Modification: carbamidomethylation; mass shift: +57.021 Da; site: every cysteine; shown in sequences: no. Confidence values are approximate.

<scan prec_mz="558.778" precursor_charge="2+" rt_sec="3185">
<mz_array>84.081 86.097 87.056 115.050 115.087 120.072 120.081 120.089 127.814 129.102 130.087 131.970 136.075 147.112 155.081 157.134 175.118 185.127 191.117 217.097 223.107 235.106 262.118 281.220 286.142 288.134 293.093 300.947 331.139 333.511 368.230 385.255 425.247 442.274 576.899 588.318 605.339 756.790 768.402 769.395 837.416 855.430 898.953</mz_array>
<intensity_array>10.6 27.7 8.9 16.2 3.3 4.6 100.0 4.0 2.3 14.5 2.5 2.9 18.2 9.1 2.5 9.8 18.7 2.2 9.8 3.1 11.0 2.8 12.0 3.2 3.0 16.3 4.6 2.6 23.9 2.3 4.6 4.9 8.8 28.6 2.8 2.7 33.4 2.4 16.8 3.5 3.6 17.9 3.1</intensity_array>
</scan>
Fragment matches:
86.097,Imm-L/I
87.056,a1
115.050,b1
120.081,Imm-F
136.075,Imm-Y
155.081,internal GP
175.118,y1
217.097,internal FS-H2O
235.106,internal FS
262.118,b2
331.139,b3-H2O
368.230,y3-NH3
385.255,y3
425.247,y4-NH3
442.274,y4
588.318,y5-NH3
605.339,y5
768.402,y6
837.416,y7-H2O
855.430,y7
Leading candidate: (+43.01)-AFSYYGPLR, probability 0.99
Chemical formula: C53H73N13O14
Monoisotopic mass: 1115.5400 Da
Intensity explained: 73%
Protein match: Serine/arginine-rich splicing factor 7 (SRSF7, Q16629)
Species: Homo sapiens
Observed mass: 1115.541 Da

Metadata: The sample was sourced from Homo sapiens. Experimental condition: material: lung tissue; clinical group: adjacent non-tumor lung; method: label-free LC-MS/MS, Q Exactive, basic reversed-phase fractionation; fraction: bRPLC fraction 01. Cleaved with trypsin. Tandem mass spectra were obtained by HCD.